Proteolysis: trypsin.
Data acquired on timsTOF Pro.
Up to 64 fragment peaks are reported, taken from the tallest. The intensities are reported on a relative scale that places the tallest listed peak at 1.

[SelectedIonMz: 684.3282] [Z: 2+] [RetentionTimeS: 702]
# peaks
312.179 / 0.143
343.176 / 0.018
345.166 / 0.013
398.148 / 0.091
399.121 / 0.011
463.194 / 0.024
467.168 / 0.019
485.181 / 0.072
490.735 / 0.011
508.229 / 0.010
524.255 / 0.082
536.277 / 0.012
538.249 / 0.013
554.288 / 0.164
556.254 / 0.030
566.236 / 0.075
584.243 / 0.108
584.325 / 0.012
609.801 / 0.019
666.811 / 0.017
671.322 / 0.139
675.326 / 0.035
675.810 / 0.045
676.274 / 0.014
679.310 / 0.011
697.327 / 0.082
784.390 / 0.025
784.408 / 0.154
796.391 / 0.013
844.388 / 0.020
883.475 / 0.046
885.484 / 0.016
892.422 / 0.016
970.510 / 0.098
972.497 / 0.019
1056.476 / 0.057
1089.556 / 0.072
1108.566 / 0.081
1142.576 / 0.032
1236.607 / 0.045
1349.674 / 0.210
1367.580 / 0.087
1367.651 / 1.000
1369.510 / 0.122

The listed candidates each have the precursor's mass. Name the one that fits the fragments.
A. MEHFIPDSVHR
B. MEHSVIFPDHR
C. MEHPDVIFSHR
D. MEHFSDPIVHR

The peptide is MEHSVIFPDHR (B). Matched b and y ions stand at 6 for A, 14 for B, 6 for C and 6 for D.

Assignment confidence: secure, 99%
Assigned peaks:
- 1367.651: parent
- 554.288: y9^2
- 784.408: y6
- 312.179: y2
- 671.322: y5
- 584.243: b5
- 970.510: y8
- 398.148: b3
- 524.255: y4
- 697.327: b6
- 566.236: b5-H2O
- 485.181: b4
- 1089.556: y9-H2O
- 1056.476: b9
- 883.475: y7
- 675.810: parent-NH3^2
- 1236.607: y10
- 675.326: parent-H2O^2
- 556.254: a5
- 844.388: b7
- 467.168: b4-H2O
- 609.801: y10-H2O^2